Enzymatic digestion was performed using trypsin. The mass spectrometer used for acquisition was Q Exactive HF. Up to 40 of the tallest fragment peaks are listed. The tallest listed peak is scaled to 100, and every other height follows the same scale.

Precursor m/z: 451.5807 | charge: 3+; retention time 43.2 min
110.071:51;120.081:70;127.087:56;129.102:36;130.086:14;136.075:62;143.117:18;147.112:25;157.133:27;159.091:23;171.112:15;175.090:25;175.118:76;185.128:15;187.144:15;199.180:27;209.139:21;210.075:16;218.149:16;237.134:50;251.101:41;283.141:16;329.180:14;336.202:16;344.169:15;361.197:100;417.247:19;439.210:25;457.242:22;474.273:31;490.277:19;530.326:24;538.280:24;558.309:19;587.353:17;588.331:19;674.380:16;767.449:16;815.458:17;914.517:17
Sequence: AMVHVLNNIWR, almost certain
Mods: none
Molecular formula: C61H97N19O14S
Calculated monoisotopic mass: 1351.7183 Da
Intensity explained: 32%
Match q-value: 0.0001
Precursor neutral mass: 1351.720 Da
Assigned peaks:
110.071:51 <Imm-H>;120.081:70 <unassigned>;127.087:56 <unassigned>;129.102:36 <unassigned>;130.086:14 <unassigned>;136.075:62 <unassigned>;143.117:18 <unassigned>;147.112:25 <unassigned>;157.133:27 <unassigned>;159.091:23 <Imm-W>;171.112:15 <unassigned>;175.090:25 <a2>;175.118:76 <y1>;185.128:15 <unassigned>;187.144:15 <unassigned>;199.180:27 <unassigned>;209.139:21 <unassigned>;210.075:16 <unassigned>;218.149:16 <unassigned>;237.134:50 <unassigned>;251.101:41 <unassigned>;283.141:16 <unassigned>;329.180:14 <unassigned>;336.202:16 <int(VHV)>;344.169:15 <y2-NH3>;361.197:100 <y2>;417.247:19 <unassigned>;439.210:25 <b4>;457.242:22 <unassigned>;474.273:31 <unassigned>;490.277:19 <unassigned>;530.326:24 <unassigned>;538.280:24 <b5>;558.309:19 <unassigned>;587.353:17 <unassigned>;588.331:19 <unassigned>;674.380:16 <unassigned>;767.449:16 <unassigned>;815.458:17 <unassigned>;914.517:17 <y7>